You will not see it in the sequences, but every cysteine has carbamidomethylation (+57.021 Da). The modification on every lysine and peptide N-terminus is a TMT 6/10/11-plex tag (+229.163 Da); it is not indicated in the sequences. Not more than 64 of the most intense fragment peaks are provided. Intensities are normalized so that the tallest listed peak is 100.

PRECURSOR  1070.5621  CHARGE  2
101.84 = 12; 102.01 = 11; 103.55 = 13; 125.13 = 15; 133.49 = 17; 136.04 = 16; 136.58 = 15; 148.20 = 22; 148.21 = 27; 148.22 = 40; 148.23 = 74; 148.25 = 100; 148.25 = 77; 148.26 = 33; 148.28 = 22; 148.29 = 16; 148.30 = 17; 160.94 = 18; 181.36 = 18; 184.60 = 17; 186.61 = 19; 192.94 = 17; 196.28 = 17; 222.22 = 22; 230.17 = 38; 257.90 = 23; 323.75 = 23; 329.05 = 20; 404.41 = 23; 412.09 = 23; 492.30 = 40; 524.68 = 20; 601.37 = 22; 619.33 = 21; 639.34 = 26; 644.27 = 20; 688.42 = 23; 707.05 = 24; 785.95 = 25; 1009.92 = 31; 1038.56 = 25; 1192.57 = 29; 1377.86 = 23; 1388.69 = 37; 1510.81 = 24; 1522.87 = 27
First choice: YVM(+15.99)LPVADQENCVK - strong, 90%
Mods: oxidation on M3
Molecular formula: C88[13C]8H156N20[15N]2O28S2
Cleavages seen: 4 of 13
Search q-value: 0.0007
Measured neutral mass: 2139.110 Da
Annotation:
- 492.30: b2
- 230.17: whole tag
- 1388.69: y10
- 1192.57: y8
- 639.34: b3
- 1038.56: precursor-64^2
- 688.42: b4-64

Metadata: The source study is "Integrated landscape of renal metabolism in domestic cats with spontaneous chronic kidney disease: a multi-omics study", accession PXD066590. Source species: Felis catus. Conditions of this sample: material: kidney cortex. The protease here was trypsin. Instrument for these spectra: Orbitrap Fusion Lumos.